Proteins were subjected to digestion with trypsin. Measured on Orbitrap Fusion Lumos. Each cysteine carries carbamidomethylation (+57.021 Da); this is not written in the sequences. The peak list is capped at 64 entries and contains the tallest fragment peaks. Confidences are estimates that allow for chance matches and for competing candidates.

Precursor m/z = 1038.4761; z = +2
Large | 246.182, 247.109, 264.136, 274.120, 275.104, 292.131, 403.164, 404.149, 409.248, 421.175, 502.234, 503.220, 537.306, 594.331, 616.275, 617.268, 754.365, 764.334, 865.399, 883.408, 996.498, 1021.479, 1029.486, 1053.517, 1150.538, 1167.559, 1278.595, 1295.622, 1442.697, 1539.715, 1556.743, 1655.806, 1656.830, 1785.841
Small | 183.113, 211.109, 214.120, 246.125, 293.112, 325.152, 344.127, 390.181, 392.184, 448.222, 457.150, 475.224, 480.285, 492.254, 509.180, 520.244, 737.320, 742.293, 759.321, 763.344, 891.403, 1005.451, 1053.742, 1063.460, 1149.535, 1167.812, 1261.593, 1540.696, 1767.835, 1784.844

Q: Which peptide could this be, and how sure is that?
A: QYEVNFQNGIECGGAYVK
Estimated confidence: confident
Could also be: none in contention

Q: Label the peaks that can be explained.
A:
- y11, 1167.559
- y14, 1556.743
- b3, 421.175
- y10, 1053.517
- y8, 883.408
- y13, 1442.697
- b3-NH3, 404.149
- y7, 754.365
- y12, 1295.622
- y12-NH3, 1278.595
- b2, 292.131
- a2, 264.136
- b2-NH3, 275.104
- y6, 594.331
- b3-H2O, 403.164
- b6-NH3, 764.334
- parent-H2O^2, 1029.486
- y15, 1655.806
- y3, 409.248
- b4-NH3, 503.220
- b5-NH3, 617.268
- y14-NH3, 1539.715
- b4-H2O, 502.234
- y2, 246.182
- y9, 996.498
- b2-H2O, 274.120
- y16 M+1, 1785.841
- y11-NH3, 1150.538
- y5, 537.306
- y8-H2O, 865.399
- b5-H2O, 616.275
- a4, 492.254
- b4, 520.244
- y16, 1784.844
- int VN, 214.120
- y4, 480.285
- b7-H2O, 891.403
- int NFQ, 390.181
- b9-NH3, 1063.460
- y11-H2O, 1149.535
- b6-H2O, 763.344
- y16-NH3, 1767.835
- int YEV, 392.184
- b8-H2O, 1005.451